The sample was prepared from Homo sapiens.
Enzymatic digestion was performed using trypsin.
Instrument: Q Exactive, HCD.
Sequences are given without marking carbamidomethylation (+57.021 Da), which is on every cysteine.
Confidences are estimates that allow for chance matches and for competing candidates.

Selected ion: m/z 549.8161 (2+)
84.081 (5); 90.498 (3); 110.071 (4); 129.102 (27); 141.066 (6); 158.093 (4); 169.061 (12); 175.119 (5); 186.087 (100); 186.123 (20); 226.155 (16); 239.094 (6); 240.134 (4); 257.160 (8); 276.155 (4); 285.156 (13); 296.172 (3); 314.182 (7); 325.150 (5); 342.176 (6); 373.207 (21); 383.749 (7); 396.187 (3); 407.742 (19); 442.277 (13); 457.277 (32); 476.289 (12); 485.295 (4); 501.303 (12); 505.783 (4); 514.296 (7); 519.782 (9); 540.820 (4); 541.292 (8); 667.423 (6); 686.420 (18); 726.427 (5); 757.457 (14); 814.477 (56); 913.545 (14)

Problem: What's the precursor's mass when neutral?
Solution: The expression (m/z − 1.00728) × 2 evaluates to 1097.618 Da.

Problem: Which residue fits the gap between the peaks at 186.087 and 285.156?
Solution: Between the peaks lies a gap of 99.069, matching valine (V), for which the residue mass is 99.068.

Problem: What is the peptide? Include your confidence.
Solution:
  ANVGAGKKPKE (99%)

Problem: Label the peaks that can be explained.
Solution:
mz,ion
276.155,y2
373.207,y3
501.303,y4
686.420,y6
757.457,y7
814.477,y8
407.742,y8²⁺
913.545,y9
457.277,y9²⁺
514.296,y10²⁺
186.087,b2
285.156,b3
342.176,b4
726.427,b8
476.289,b10²⁺
505.783,y10-NH3²⁺
169.061,b2-NH3
325.150,b4-NH3
396.187,b5-NH3
158.093,a2
257.160,a3
314.182,a4
186.123,int(GK)
226.155,int(KP)
84.081,imm(K-NH3)

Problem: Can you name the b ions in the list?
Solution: b2, b3, b4, b8 and b10.